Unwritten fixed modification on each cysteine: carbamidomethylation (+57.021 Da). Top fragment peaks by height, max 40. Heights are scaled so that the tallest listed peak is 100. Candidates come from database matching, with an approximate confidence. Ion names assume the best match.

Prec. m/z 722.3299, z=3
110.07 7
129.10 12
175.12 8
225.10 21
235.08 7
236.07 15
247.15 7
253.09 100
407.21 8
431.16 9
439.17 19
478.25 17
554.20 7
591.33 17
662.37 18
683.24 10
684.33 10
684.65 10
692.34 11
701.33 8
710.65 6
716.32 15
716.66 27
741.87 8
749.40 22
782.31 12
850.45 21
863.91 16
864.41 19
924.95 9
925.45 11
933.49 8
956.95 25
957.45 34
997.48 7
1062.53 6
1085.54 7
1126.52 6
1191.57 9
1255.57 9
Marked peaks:
- imm. H, 110.07
- y1, 175.12
- a2, 225.10
- b2-H2O, 235.08
- b2, 253.09
- y3, 407.21
- internal WDE, 431.16
- b3, 439.17
- y4, 478.25
- b4, 554.20
- y5, 591.33
- y6, 662.37
- b5, 683.24
- y12++, 692.34
- precursor-H2O+++, 716.32
- precursor-NH3+++, 716.66
- y13++, 741.87
- y7, 749.40
- b6, 782.31
- y8, 850.45
- y15++, 863.91
- y15++ iso1, 864.41
- y16-CH4SO++, 924.95
- y16-CH4SO++ iso1, 925.45
- y9-CH4SO, 933.49
- y16++, 956.95
- y16++ iso1, 957.45
- y9, 997.48
- y10-CH4SO, 1062.53
- y10, 1126.52
- y11-CH4SO, 1191.57
- y11, 1255.57
Best hit: DHWDEVKEEM[Oxidation]TSALATMR
Match probability: 99%
Other possibilities: none found
Chemical formula: C90H141N25O33S2; Mass error: +5.2 ppm; Matched intensity: 87%; Protein: MAP kinase-activated protein kinase 3 (MAPKAPK3, Q16644); Position in protein: 326-343; Protein's organism: Homo sapiens; Measured neutral mass: 2163.968 Da; Residues whose order the peaks leave open: D1-H2, T16-M17

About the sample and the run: Sample: Homo sapiens. Proteins were subjected to digestion with trypsin. Ions fragmented via HCD.